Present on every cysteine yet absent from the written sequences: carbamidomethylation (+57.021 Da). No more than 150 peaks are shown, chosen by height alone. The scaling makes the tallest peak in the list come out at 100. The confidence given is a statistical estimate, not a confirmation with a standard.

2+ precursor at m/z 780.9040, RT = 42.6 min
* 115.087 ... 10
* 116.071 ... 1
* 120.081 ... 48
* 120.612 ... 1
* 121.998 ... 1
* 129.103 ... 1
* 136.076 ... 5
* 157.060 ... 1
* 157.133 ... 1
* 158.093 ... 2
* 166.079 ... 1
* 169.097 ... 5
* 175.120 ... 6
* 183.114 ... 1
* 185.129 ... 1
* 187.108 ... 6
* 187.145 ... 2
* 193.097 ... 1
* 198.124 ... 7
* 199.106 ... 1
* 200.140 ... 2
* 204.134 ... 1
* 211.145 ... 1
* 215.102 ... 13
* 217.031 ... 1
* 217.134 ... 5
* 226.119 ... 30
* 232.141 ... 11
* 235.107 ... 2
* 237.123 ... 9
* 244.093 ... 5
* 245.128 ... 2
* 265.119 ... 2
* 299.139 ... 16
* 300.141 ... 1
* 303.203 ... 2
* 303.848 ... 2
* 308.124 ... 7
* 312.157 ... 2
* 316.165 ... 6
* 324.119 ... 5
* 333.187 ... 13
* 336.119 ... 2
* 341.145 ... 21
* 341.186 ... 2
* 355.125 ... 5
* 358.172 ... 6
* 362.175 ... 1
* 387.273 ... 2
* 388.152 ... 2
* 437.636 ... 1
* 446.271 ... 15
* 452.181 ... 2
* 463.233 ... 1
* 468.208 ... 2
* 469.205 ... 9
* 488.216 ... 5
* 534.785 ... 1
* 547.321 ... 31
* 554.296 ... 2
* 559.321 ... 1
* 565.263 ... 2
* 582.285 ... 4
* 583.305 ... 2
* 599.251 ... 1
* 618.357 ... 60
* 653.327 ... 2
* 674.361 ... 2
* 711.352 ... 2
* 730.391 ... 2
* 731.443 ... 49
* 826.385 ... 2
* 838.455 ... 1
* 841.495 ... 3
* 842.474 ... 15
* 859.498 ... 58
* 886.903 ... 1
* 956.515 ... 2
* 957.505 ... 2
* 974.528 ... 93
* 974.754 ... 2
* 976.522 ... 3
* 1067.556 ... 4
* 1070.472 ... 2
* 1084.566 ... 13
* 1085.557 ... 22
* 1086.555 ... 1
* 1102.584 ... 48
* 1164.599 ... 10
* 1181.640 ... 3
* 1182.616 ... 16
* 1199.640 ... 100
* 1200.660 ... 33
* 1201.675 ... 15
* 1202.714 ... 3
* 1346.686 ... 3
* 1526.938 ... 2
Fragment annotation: {"175.120": "y1", "232.141": "y2", "333.187": "y3", "446.271": "y4", "547.321": "y5", "618.357": "y6", "731.443": "y7", "859.498": "y8", "974.528": "y9", "1102.584": "y10", "1199.640": "y11", "215.102": "b2", "362.175": "b3", "158.093": "y1-17", "316.165": "y3-17", "841.495": "y8-18", "842.474": "y8-17", "956.515": "y9-18", "957.505": "y9-17", "1084.566": "y10-18", "1085.557": "y10-17", "1181.640": "y11-18", "1182.616": "y11-17", "187.108": "a2", "157.133": "internal LA-28", "185.129": "internal LA", "198.124": "internal PQ-28", "217.134": "internal FP-28", "226.119": "internal PQ", "244.093": "internal QD", "245.128": "internal FP", "341.145": "internal PQD", "469.205": "internal PQDQ", "488.216": "internal DFPQ", "582.285": "internal PQDQL", "653.327": "internal PQDQLA", "120.081": "Imm-F", "1086.555": "y10-17 iso1"}
Candidate sequences:
  VDFPQDQLATLTGR - 0.99
Modifications: none
Error: -0.6 ppm
Intensity explained: 78%
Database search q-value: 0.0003
Measured neutral mass: 1559.793 Da
Residues whose order the peaks leave open: V1-D2

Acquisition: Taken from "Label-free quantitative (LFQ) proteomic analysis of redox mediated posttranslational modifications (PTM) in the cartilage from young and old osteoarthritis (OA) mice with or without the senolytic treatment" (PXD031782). The biological source of the sample is Mus musculus. Recorded for this sample: strain: C57BL/6; material: knee joint cartilage; health: osteoarthritis (anterior cruciate ligament transection). Cleaved with trypsin. The experiment used Q Exactive HF as its mass spectrometer.